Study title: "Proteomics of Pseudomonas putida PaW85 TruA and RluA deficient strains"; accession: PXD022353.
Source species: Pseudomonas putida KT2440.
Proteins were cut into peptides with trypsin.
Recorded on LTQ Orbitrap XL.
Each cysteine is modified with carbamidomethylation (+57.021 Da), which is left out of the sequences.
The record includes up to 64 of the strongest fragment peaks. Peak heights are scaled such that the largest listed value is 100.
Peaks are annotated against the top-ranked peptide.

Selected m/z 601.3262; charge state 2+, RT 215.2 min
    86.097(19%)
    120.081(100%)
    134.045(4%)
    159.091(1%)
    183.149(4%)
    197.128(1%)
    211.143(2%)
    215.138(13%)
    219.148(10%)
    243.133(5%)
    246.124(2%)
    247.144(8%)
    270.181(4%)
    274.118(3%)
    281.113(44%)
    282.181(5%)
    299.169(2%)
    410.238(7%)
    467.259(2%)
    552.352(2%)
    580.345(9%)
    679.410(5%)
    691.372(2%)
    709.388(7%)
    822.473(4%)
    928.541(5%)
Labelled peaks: 134.045 -> y1 +D, 281.113 -> y2 +F, 243.133 -> b2 +EL, 709.388 -> b7, 822.473 -> b8 +I, 691.372 -> b7-H2O, 215.138 -> a2, 183.149 -> internal-LP-CO, 211.143 -> internal-LP, 219.148 -> internal-VF-CO, 247.144 -> internal-VF, 270.181 -> internal-GIV, 282.181 -> internal-PLA, 299.169 -> internal-QGI, 410.238 -> internal-PLAQ, 467.259 -> internal-PLAQG, 580.345 -> internal-PLAQGI, 86.097 -> imm L/I, 120.081 -> imm F
Match: ELPLAQGIVFD (confidence 99%)
Modifications: none
Molecular formula: C56H88N12O17
Monoisotopic mass: 1200.6390 Da
Share of listed intensity explained: 93%
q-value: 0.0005